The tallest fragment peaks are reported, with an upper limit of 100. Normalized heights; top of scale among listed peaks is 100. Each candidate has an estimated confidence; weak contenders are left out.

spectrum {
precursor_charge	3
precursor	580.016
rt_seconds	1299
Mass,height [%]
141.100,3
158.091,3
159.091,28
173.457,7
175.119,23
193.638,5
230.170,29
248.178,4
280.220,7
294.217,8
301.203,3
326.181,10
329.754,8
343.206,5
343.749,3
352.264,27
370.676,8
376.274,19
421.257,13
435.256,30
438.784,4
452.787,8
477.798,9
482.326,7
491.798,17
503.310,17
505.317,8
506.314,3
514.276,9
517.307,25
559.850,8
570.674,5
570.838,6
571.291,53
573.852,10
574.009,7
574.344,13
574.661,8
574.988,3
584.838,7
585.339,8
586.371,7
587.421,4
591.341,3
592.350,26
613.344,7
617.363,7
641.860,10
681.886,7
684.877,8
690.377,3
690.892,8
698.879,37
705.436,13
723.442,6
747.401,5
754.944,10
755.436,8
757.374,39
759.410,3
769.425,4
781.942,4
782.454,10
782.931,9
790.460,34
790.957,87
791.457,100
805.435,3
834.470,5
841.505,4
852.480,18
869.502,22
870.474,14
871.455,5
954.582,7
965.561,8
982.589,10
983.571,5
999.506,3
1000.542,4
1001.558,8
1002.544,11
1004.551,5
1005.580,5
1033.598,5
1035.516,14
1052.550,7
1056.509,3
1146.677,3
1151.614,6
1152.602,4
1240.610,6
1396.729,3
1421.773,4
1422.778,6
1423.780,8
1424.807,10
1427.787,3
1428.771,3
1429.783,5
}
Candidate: [TMT6plex]-K[TMT6plex]VW[Dioxidation]EISEK[TMT6plex] (90%)
Modified residues: a TMT 6/10/11-plex tag on the N-terminus, a TMT 6/10/11-plex tag on K1, dioxidation on W3 and a TMT 6/10/11-plex tag on K8; Elemental formula: C71[13C]12H135N14[15N]3O22; Theoretical neutral mass: 1737.0281 Da; Matched intensity: 22%; Bond coverage: 7 of 7; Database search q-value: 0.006; Stretches of unproven order: none
Fragment assignments:
- whole tag, 230.170
- immonium W, 159.091
- y3, 592.350
- b4 2+, 517.307
- y1, 376.274
- y6-NH3, 1035.516
- y4, 705.436
- p-NH3 3+, 574.344
- b5 2+, 573.852
- b3 2+, 452.787
- b1 2+, 294.217
- y2, 505.317
- p-H2O 3+, 574.009
- y6, 1052.550
- b6 2+, 617.363
- b7 2+, 681.886
- y7, 1151.614
- y5, 834.470
- b4, 1033.598
- b1, 587.421
- b2 2+, 343.749
- b5, 1146.677

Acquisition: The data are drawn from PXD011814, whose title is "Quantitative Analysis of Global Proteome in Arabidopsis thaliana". The sample under study is from Arabidopsis thaliana. The proteins underwent trypsin digestion. Precursors were fragmented using HCD; instrument: Q Exactive.